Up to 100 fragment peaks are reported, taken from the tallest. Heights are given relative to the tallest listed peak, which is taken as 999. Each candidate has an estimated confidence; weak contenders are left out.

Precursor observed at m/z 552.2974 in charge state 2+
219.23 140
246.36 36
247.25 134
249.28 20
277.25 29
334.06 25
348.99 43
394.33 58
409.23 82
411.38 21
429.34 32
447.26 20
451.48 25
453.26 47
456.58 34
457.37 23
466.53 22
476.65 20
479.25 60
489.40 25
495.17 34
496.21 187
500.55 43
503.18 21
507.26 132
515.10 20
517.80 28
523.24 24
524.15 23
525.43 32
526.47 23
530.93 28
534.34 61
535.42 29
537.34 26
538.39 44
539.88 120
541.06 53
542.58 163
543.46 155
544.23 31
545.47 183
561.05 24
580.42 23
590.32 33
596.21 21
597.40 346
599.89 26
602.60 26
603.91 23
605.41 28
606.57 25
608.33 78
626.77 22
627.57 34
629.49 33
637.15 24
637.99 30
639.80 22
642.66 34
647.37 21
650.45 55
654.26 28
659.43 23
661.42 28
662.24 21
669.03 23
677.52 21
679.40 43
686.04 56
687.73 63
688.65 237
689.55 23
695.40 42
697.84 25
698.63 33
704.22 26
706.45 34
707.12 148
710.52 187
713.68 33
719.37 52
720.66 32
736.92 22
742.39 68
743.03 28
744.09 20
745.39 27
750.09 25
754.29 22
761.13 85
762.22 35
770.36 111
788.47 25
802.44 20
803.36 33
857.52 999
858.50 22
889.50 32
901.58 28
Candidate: FVFITSYAR
Confidence: secure, 99%
PTMs: none | Chemical formula: C54H78N12O13 | Calculated mass: 1102.5811 Da | Mass error: -0.8 ppm | Explained intensity: 40% | Cleavages seen: 6 of 8 | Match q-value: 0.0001 | Neutral mass: 1102.580 Da | Order taken from the database: F1-V2, A8-R9
Peaks accounted for: 246.36 y2, 409.23 y3, 496.21 y4, 597.40 y5, 710.52 y6, 857.52 y7, 247.25 b2, 394.33 b3, 507.26 b4, 608.33 b5, 695.40 b6, 219.23 a2

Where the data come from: Species in the dataset: Bathymodiolus thermophilus and Bathymodiolus azoricus. Conditions of this sample: material: gill tissue. Enzyme: trypsin. The fragment scans are low resolution (about ±0.5 m/z).